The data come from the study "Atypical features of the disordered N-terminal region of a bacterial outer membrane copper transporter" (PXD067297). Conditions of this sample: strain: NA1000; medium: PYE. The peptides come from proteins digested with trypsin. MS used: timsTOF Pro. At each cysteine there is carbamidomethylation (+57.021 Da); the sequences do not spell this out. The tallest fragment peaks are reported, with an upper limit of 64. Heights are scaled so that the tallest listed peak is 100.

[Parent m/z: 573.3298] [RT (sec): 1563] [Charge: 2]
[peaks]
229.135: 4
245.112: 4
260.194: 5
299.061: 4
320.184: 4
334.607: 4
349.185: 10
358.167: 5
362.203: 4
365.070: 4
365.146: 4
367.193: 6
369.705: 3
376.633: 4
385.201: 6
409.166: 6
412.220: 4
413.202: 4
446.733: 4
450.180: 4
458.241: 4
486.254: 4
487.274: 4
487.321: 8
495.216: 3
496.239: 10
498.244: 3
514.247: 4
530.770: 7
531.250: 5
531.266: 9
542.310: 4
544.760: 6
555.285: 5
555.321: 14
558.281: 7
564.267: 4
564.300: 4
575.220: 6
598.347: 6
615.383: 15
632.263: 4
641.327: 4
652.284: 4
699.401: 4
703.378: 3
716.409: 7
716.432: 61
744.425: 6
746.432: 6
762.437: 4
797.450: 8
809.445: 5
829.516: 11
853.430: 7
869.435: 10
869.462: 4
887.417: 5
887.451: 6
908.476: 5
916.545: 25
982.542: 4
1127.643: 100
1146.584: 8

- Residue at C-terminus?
  K, lysine.

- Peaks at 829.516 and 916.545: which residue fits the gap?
  For a gap of 87.029, the match is serine (S), with residue mass 87.032.

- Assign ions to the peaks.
  m/z 260.194: y2 +LK
m/z 487.321: y4 +QV
m/z 615.383: y5 +Q
m/z 716.432: y6 +T
m/z 829.516: y7 +I
m/z 916.545: y8 +S
m/z 598.347: y5-NH3
m/z 699.401: y6-NH3
m/z 412.220: b4-H2O
m/z 413.202: b4-NH3
m/z 514.247: b5-NH3
m/z 641.327: b6-H2O
m/z 869.435: b8-NH3

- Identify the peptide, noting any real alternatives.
  QTSITQQVLK
Confidence: 99%

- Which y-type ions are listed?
  y2, y4, y5, y6, y7 and y8.

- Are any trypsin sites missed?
  The peptide contains none.

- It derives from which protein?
  NAD-specific glutamate dehydrogenase GdhZ (gdhZ, A0A0H3C571), residues 1533 to 1542.

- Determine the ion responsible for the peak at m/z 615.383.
  The peak at m/z 615.383 is assigned to y5, which represents the last 5 residues (QQVLK), charge 1+.